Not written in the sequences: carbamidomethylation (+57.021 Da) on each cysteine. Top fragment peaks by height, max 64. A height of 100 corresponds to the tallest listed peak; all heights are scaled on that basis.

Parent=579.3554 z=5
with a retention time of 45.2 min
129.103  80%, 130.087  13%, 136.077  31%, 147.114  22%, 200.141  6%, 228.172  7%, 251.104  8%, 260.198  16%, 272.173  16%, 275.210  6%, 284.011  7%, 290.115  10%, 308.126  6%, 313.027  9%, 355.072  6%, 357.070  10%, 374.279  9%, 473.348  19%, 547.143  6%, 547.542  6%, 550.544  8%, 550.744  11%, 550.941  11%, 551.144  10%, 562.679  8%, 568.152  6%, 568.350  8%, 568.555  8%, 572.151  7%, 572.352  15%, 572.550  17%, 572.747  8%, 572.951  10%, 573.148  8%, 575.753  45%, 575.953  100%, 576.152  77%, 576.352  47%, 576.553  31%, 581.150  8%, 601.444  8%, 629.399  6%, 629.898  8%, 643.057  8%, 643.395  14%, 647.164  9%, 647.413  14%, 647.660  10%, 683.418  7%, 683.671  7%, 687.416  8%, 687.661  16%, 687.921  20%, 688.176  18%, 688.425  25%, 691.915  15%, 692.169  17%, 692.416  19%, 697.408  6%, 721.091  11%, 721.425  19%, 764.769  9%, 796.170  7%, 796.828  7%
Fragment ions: 147.114 is y1, 275.210 is y2, 374.279 is y3, 473.348 is y4, 601.444 is y5, 796.170 is y20(3+), 550.544 is y23(5+), 308.126 is b3, 562.679 is b15(3+), 643.057 is b17(3+), 697.408 is b18(3+), 721.091 is b19(3+), 764.769 is b20(3+), 129.103 is y1-18, 130.087 is y1-17, 290.115 is b3-18, 575.753 is parent-18(5+), 575.953 is parent-17(5+), 136.077 is imm(Y), 550.744 is y23(5+) iso1, 550.941 is y23(5+) iso2, 551.144 is y23(5+) iso3, 576.152 is parent-17(5+) iso1, 576.352 is parent-17(5+) iso2, 576.553 is parent-17(5+) iso3, 643.395 is b17(3+) iso1, 721.425 is b19(3+) iso1
Peptide: GSYAKVLLVRLKKNDQIYAMKVVKK (confidence 90%)
Modifications: none
Molecular formula: C133H230N36O33S
Monoisotopic mass: 2891.7147 Da
Error: +9.0 ppm
Matched intensity: 61%
Backbone bonds with an ion: 12 of 24

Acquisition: The sample analysed here came from Homo sapiens. The peptides result from digestion with trypsin. Fragmentation used: HCD.